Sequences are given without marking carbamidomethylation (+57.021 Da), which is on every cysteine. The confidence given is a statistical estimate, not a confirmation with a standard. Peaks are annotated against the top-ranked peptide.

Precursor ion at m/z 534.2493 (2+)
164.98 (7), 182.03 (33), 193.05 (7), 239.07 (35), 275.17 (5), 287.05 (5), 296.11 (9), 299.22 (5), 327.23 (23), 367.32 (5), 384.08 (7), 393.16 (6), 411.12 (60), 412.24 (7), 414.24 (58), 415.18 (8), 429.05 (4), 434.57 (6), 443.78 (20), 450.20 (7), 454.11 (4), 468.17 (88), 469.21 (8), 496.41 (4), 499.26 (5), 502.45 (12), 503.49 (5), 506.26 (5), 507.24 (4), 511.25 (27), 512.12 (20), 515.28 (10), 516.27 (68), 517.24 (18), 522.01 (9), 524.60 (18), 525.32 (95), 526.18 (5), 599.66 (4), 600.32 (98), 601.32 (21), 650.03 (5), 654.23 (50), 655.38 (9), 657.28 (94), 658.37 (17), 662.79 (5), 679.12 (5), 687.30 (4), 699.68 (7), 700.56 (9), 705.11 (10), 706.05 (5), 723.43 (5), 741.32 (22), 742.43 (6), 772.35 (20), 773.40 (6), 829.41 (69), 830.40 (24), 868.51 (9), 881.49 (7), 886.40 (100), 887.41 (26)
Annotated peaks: y1 +Y (182.03) | y2 +G (239.07) | y3 +G (296.11) | y4 +D (411.12) | y5 +G (468.17) | y6 +W (654.23) | y7 +S (741.32) | b3 +RGL (327.23) | b4 +S (414.24) | b5 +W (600.32) | b6 +G (657.28) | b7 +D (772.35) | b8 +G (829.41) | b9 +G (886.40) | b9++ (443.78) | y4-H2O (393.16) | y5-H2O (450.20) | a3 (299.22) | precursor-H2O++ (525.32) | y4 M+1 (412.24) | b4 M+1 (415.18) | y5 M+1 (469.21) | b5 M+1 (601.32) | y6 M+1 (655.38) | b6 M+1 (658.37) | y7 M+1 (742.43) | b7 M+1 (773.40) | b8 M+1 (830.40) | b9 M+1 (887.41)
Interpretation: RGLSWGDGGY (0.99)
Mods: none
Chemical formula: C47H66N14O15
Matched intensity: 75%
Bonds covered: 7 of 9
Protein's organism: Rattus norvegicus
Observed mass: 1066.484 Da
Order taken from the database: R1-L3

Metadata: organism=Rattus norvegicus. Recorded for this sample: strain: Brown Norway; material: retina. Proteins were digested with trypsin. The experiment used LTQ Orbitrap Velos as its mass spectrometer. Expect fragment mass errors of up to 0.5 m/z.